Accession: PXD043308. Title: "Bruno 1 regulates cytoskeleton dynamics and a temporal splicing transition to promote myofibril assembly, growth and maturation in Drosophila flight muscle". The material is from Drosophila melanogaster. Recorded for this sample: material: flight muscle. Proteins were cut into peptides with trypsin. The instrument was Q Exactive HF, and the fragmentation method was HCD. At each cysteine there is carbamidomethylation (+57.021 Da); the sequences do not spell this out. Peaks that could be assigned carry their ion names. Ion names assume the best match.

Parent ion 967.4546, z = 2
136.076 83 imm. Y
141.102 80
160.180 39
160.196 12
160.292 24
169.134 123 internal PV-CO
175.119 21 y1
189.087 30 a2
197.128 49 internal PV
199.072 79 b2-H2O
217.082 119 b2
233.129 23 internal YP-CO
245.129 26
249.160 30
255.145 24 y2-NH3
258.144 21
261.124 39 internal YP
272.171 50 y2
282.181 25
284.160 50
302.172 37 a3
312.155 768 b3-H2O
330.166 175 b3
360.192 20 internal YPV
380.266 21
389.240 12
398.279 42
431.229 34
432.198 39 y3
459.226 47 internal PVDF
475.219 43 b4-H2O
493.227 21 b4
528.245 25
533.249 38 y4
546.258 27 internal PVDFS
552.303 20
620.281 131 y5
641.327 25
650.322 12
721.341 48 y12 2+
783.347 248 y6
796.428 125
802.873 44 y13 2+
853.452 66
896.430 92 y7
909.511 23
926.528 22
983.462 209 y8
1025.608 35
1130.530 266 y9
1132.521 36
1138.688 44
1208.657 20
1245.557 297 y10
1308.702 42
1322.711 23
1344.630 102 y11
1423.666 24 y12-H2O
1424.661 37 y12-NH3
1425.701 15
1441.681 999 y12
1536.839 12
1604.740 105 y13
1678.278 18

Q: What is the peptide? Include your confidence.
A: DTIYPVDFSIYSTCPR
Estimated probability: 99%